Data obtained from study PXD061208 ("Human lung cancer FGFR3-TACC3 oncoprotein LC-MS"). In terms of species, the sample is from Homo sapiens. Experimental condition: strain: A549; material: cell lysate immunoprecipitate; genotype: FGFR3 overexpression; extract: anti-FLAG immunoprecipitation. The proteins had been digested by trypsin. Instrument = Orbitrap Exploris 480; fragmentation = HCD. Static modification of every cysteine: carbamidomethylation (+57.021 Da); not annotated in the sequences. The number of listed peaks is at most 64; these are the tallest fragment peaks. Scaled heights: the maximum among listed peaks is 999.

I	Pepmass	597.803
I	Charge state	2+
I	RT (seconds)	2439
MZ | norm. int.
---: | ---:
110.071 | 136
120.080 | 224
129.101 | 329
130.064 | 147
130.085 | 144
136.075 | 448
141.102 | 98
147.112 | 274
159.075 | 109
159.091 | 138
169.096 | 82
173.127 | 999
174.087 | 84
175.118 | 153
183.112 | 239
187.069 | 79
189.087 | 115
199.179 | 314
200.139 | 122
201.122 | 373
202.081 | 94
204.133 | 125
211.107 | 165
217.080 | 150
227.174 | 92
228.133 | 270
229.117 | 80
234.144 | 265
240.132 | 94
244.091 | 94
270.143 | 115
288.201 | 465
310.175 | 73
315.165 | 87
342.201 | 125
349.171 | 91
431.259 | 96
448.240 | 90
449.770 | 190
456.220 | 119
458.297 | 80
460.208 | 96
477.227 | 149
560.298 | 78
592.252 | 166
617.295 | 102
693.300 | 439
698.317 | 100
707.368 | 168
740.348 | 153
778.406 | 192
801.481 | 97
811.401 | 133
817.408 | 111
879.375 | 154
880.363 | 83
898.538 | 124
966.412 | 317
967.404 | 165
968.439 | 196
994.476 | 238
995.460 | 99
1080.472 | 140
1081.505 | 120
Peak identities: [(147.112, "y1 +K"), (204.133, "y2 +G"), (431.259, "y4 +NL"), (560.298, "y5 +E"), (707.368, "y6 +F"), (778.406, "y7 +A"), (994.476, "y9 +SE"), (201.122, "b2 +SL"), (129.101, "y1-H2O"), (130.085, "y1-NH3"), (183.112, "b2-H2O"), (270.143, "b3-H2O"), (617.295, "b6-H2O"), (173.127, "a2"), (120.080, "F immonium")]
Potential peptides:
1. SLSEAFENLGK, 99%
Intensity explained: 33%
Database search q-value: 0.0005
Protein: Holliday junction recognition protein (HJURP, Q8NCD3)
Location: 496-506
Neutral mass: 1193.591 Da
Stretches of unproven order: S1-L2, S3-E4, N8-L9